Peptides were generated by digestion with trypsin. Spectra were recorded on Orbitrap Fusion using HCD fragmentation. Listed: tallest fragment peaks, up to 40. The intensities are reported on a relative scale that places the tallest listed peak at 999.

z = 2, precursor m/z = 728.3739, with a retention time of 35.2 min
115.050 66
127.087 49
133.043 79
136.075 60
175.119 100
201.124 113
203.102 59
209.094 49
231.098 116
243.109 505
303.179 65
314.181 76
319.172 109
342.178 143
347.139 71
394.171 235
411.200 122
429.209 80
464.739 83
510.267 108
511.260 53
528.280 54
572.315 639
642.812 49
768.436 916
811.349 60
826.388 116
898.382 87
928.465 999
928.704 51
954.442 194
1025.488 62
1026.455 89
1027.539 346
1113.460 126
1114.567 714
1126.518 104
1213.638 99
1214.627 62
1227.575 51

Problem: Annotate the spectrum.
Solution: 115.050 is b2 | 133.043 is immonium C(cam) | 175.119 is y1 | 243.109 is b3 | 314.181 is a4 | 319.172 is y3 | 342.178 is b4 | 347.139 is int(SVC[Carbamidomethyl]) | 411.200 is b5-H2O | 429.209 is b5 | 464.739 is y9²⁺ | 510.267 is b6-H2O | 528.280 is b6 | 572.315 is y6 | 768.436 is y8 | 928.465 is y9 | 1027.539 is y10 | 1114.567 is y11 | 1213.638 is y12

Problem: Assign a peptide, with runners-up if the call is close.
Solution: {"GGQVSVC[Carbamidomethyl]PVPGVGSR": "high"}

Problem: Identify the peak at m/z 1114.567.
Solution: m/z 1114.567, ion y11, the last 11 residues (SVCPVPGVGSR), charge 1+.